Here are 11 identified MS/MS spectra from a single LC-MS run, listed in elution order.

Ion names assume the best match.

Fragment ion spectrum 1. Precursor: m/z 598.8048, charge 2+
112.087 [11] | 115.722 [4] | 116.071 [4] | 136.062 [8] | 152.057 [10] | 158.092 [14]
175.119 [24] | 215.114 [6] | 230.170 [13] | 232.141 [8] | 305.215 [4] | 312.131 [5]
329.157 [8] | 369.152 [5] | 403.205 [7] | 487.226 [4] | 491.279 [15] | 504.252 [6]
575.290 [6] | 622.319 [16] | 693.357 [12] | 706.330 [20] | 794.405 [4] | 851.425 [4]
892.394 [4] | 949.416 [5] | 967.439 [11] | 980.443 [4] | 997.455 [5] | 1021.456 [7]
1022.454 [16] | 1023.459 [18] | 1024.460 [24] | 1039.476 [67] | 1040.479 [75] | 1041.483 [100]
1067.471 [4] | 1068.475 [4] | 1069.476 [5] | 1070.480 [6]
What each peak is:
175.119 y1 +R
232.141 y2 +G
403.205 y4 +GN
504.252 y5 +T
575.290 y6 +A
706.330 y7 +M
491.279 b2 +(tmtpro)-GE
622.319 b3 +M
693.357 b4 +A
794.405 b5 +T
851.425 b6 +G
158.092 y1-NH3
215.114 y2-NH3
329.157 y3-NH3
487.226 y5-NH3
112.087 imm(R-NH3)
305.215 whole tag
Potential peptides:
- (tmtpro)-GEMATGNGR	0.99
Cleavages seen: 7 of 8 | From protein: Prefoldin subunit 3 (VBP1, P61758) | Taxon: Homo sapiens | Precursor neutral mass: 1195.595 Da

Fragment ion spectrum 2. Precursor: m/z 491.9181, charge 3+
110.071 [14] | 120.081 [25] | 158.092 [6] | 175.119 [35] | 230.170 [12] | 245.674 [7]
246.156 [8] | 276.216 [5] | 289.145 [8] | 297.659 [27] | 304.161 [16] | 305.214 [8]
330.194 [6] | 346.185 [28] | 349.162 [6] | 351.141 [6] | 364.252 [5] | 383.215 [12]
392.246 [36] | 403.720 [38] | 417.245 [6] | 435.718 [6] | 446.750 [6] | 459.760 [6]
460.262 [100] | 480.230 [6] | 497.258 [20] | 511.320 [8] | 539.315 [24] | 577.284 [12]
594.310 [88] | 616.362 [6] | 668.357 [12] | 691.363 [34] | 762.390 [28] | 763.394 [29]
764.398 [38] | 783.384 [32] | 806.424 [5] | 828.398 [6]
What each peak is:
175.119 y1 +R
246.156 y2 +A
383.215 y3 +H
497.258 y4 +N
594.310 y5 +P
297.659 y5 2+
691.363 y6 +P
346.185 y6 2+
392.246 b1 +(tmtpro)-S
539.315 b2 +F
668.357 b3 +E
783.384 b4 +D
158.092 y1-NH3
480.230 y4-NH3
577.284 y5-NH3
289.145 y5-NH3 2+
364.252 a1
511.320 a2
349.162 internal-PNH
110.071 imm(H)
120.081 imm(F)
305.214 whole tag
Potential peptides:
- (tmtpro)-SFEDPPNHAR	0.99
Cleavages seen: 9 of 9 | From protein: DNA (cytosine-5)-methyltransferase 1 (DNMT1, P26358) | Taxon: Homo sapiens | Precursor neutral mass: 1472.732 Da

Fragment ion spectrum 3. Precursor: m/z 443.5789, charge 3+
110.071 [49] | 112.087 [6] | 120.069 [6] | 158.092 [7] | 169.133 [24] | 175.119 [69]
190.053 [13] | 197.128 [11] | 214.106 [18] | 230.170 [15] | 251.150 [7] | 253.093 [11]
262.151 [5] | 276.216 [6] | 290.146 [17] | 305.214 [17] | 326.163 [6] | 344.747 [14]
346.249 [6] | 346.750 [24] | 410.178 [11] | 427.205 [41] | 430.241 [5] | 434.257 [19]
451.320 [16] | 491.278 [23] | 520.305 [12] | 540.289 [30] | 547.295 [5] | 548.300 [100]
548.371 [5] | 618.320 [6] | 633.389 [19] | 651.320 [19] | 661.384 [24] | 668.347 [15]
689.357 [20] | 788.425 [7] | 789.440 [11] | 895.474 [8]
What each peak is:
175.119 y1 +R
290.146 y2 +D
427.205 y3 +H
214.106 y3 2+
540.289 y4 +I
668.347 y5 +Q
895.474 y8 +GGL
434.257 b1 +(tmtpro)-E
491.278 b2 +G
548.300 b3 +G
661.384 b4 +L
789.440 b5 +Q
158.092 y1-NH3
410.178 y3-NH3
651.320 y5-NH3
326.163 y5-NH3 2+
633.389 a4
251.150 internal-IH
253.093 internal-HD
110.071 imm(H)
112.087 imm(R-NH3)
305.214 whole tag
Potential peptides:
- (tmtpro)-EGGLQIHDR	0.99
Cleavages seen: 8 of 8 | From protein: E3 ubiquitin-protein ligase PDZRN3 (PDZRN3, Q9UPQ7) | Taxon: Homo sapiens | Precursor neutral mass: 1327.715 Da

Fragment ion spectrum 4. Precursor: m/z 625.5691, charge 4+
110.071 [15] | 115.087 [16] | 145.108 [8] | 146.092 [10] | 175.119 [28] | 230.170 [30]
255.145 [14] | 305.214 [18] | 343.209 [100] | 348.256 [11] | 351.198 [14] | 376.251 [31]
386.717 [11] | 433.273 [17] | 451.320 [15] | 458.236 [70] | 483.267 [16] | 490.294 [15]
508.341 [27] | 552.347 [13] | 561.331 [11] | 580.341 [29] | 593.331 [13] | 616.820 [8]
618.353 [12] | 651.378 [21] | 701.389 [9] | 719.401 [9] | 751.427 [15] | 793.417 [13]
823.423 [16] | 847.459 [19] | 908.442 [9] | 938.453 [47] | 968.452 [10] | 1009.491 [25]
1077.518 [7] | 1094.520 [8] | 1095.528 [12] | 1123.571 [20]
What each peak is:
451.320 y1 +K(tmtpro)
508.341 y2 +G
751.427 y5 +GGE
490.294 b3 +(tmtpro)-GGA
561.331 b4 +A
618.353 b5 +G
719.401 b6 +T
847.459 b8 +AG
701.389 b6-H2O
305.214 whole tag
Potential peptides:
- (tmtpro)-GGAAGTAGVGETGSGDQAGGEGK(tmtpro)	0.90
Cleavages seen: 8 of 22 | From protein: Myozenin-1 (MYOZ1, Q9NP98) | Taxon: Homo sapiens | Precursor neutral mass: 2498.247 Da

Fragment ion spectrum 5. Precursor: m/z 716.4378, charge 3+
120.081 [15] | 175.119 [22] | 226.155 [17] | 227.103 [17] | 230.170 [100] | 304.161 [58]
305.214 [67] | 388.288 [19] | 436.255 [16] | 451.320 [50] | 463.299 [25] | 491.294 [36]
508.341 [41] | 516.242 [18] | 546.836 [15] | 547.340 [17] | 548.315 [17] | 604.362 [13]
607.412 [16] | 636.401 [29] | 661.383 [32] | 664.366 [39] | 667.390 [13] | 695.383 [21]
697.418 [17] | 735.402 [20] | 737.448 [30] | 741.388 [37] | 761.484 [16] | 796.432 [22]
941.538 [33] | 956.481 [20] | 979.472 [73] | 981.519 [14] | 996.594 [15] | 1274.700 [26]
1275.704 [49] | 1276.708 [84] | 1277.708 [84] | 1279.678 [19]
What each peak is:
451.320 y1 +K(tmtpro)
508.341 y2 +G
607.412 y3 +V
546.836 b6 2+
697.418 b9 2+ +TLS
737.448 y4-NH3
120.081 imm(F)
305.214 whole tag
547.340 b6 2+ M+1
Potential peptides:
- (tmtpro)-K(tmtpro)GGPGSTLSFVGK(tmtpro)	0.90
Cleavages seen: 5 of 12 | From protein: Telomerase RNA component interacting RNase (TRIR, Q9BQ61) | Taxon: Homo sapiens | Precursor neutral mass: 2146.292 Da

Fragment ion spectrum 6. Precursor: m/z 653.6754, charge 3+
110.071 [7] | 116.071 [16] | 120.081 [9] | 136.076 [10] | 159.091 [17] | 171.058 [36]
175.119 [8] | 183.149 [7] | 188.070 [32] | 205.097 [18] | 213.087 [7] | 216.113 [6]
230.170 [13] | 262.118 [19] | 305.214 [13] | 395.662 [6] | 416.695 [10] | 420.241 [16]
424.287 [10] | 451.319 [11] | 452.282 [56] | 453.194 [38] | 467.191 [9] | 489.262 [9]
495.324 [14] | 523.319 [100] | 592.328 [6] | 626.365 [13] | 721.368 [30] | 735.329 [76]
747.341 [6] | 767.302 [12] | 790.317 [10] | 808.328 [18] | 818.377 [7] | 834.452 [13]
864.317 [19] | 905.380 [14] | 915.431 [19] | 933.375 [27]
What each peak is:
175.119 y1 +R
747.341 y6
818.377 y7 +A
915.431 y8 +P
592.328 b3 +(tmtpro)-ESA
721.368 b4 +E
834.452 b5 +L
159.091 imm(W)
305.214 whole tag
Potential peptides:
- (tmtpro)-ESAELPLPAGWEEAR	0.90
Cleavages seen: 7 of 14 | From protein: Protein WWC3 (WWC3, Q9ULE0) | Taxon: Homo sapiens | Precursor neutral mass: 1958.004 Da

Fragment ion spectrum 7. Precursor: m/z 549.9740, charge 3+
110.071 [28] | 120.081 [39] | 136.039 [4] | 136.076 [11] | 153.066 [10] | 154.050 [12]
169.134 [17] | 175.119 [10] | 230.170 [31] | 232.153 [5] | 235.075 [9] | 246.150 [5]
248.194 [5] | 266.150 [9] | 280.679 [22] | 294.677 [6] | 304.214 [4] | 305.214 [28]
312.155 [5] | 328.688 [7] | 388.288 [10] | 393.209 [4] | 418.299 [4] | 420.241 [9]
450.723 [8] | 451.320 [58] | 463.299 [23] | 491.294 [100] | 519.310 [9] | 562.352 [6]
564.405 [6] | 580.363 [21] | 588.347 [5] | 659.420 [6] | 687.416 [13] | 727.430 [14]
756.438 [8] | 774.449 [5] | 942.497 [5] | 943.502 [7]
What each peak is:
451.320 y1 +K(tmtpro)
580.363 y2 +E
727.430 y3 +F
491.294 b1 +(tmtpro)-W
588.347 b2 +P
687.416 b3 +V
774.449 b4 +S
562.352 y2-H2O
756.438 b4-H2O
463.299 a1
659.420 a3
235.075 internal-SM(ox)
120.081 imm(F)
305.214 whole tag
Potential peptides:
- (tmtpro)-WPVSM(ox)FEK(tmtpro)	0.99
Cleavages seen: 7 of 7 | From protein: Glycogen phosphorylase, brain form (PYGB, P11216) | Taxon: Homo sapiens | Precursor neutral mass: 1646.900 Da

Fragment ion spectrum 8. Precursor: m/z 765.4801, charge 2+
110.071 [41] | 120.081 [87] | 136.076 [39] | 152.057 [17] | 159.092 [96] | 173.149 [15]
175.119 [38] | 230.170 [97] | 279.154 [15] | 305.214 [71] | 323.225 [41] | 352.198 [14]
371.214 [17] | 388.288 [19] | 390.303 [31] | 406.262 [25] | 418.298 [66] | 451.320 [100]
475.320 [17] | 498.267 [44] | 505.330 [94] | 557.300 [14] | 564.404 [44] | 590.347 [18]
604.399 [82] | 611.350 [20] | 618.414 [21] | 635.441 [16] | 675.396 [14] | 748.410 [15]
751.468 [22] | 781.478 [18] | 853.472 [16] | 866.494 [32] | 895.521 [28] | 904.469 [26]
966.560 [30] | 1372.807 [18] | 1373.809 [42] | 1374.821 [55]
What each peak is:
451.320 y1 +K(tmtpro)
564.404 y2 +L
635.441 y3 +A
418.298 b1 +(tmtpro)-L
505.330 b2 +S
618.414 b3 +I
781.478 b4 +Y
895.521 b5 +N
966.560 b6 +A
390.303 a1
136.076 imm(Y)
305.214 whole tag
Potential peptides:
- (tmtpro)-LSIYNALK(tmtpro)	0.99
Cleavages seen: 7 of 7 | From protein: Plectin (PLEC, Q15149) | Taxon: Homo sapiens | Precursor neutral mass: 1528.946 Da

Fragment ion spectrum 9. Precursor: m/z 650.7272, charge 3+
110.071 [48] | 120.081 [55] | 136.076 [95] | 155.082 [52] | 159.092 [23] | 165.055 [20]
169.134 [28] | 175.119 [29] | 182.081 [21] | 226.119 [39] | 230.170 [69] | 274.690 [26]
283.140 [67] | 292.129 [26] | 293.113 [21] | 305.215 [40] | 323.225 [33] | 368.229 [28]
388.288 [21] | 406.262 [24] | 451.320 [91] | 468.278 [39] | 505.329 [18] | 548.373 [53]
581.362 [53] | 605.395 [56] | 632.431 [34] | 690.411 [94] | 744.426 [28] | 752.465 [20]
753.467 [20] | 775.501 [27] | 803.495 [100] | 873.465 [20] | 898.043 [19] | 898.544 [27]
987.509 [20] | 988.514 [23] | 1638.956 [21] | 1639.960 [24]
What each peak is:
451.320 y1 +K(tmtpro)
548.373 y2 +P
274.690 y2 2+
605.395 y3 +G
752.465 y4 +F
406.262 b1 +(tmtpro)-T
505.329 b2 +V
690.411 b5 +AGG
803.495 b6 +L
775.501 a6
226.119 internal-PGA
283.140 internal-PGAG
120.081 imm(F)
305.215 whole tag
Potential peptides:
- (tmtpro)-TVAGGLPGAGLFGPK(tmtpro)	0.99
Cleavages seen: 8 of 14 | From protein: Ryanodine receptor 2 (RYR2, Q92736) | Taxon: Homo sapiens | Precursor neutral mass: 1949.160 Da

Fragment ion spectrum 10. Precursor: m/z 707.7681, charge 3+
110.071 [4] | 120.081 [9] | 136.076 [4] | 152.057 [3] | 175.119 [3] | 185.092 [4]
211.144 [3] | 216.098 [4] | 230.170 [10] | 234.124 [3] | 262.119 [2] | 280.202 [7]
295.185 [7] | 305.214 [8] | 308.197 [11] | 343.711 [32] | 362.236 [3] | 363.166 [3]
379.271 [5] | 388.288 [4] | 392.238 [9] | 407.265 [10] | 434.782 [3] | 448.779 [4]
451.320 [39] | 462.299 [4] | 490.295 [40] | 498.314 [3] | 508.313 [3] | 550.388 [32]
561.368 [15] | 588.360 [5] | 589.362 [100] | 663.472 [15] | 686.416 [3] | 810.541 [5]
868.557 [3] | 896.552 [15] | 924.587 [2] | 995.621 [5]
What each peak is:
451.320 y1 +K(tmtpro)
550.388 y2 +V
663.472 y3 +L
810.541 y4 +F
924.587 y5 +N
362.236 b1 +(tmtpro)-G
490.295 b2 +Q
589.362 b3 +V
686.416 b4 +P
896.552 b6 +PL
995.621 b7 +V
462.299 a2
561.368 a3
868.557 a6
211.144 internal-PL
216.098 internal-TN
234.124 internal-NF-CO
262.119 internal-NF
308.197 internal-PPL
363.166 internal-TNF
407.265 internal-VPPL
508.313 internal-PPLVT
120.081 imm(F)
305.214 whole tag
Potential peptides:
- (tmtpro)-GQVPPLVTTNFLVK(tmtpro)	0.99
Cleavages seen: 11 of 13 | From protein: Protein transport protein Sec24C (SEC24C, P53992) | Taxon: Homo sapiens | Precursor neutral mass: 2120.282 Da

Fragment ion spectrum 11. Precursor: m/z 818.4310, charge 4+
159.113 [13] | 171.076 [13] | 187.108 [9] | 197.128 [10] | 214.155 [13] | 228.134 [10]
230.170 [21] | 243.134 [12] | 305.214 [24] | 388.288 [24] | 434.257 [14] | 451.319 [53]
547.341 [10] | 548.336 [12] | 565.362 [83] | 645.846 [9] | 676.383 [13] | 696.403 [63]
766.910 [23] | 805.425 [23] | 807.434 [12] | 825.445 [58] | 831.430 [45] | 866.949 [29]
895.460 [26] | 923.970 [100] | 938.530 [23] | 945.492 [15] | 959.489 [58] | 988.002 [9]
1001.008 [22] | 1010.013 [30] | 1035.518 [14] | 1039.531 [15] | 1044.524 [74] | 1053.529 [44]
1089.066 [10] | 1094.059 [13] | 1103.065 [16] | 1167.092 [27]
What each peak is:
451.319 y1 +K(tmtpro)
565.362 y2 +N
696.403 y3 +M
825.445 y4 +E
938.530 y5 +I
434.257 b1 +(tmtpro)-E
547.341 b2 +L
676.383 b3 +E
805.425 b4 +E
645.846 b8 2+
766.910 b10 2+ +LE
831.430 b11 2+ +E
866.949 b12 2+ +A
895.460 b13 2+ +G
923.970 b14 2+ +G
959.489 b15 2+ +A
1010.013 b16 2+ +T
1053.529 b17 2+ +S
1103.065 b18 2+ +V
1167.092 b19 2+ +Q
548.336 y2-NH3
807.434 y4-H2O
1001.008 b16-H2O 2+
1044.524 b17-H2O 2+
1094.059 b18-H2O 2+
159.113 internal-SV-CO
187.108 internal-SV
228.134 internal-VQ
243.134 internal-LE
305.214 whole tag
Potential peptides:
- (tmtpro)-ELEEISERLEEAGGATSVQIEMNK(tmtpro)	0.99
Cleavages seen: 19 of 23 | Precursor neutral mass: 3269.695 Da

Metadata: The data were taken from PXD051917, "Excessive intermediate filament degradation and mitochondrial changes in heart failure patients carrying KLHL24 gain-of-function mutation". organism=Homo sapiens. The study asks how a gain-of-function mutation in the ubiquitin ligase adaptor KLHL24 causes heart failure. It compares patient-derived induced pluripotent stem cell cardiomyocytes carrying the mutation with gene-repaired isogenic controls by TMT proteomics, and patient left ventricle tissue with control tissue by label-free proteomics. Digestion was done with trypsin. Instrument used: Orbitrap Exploris 480. Fragmentation used: HCD.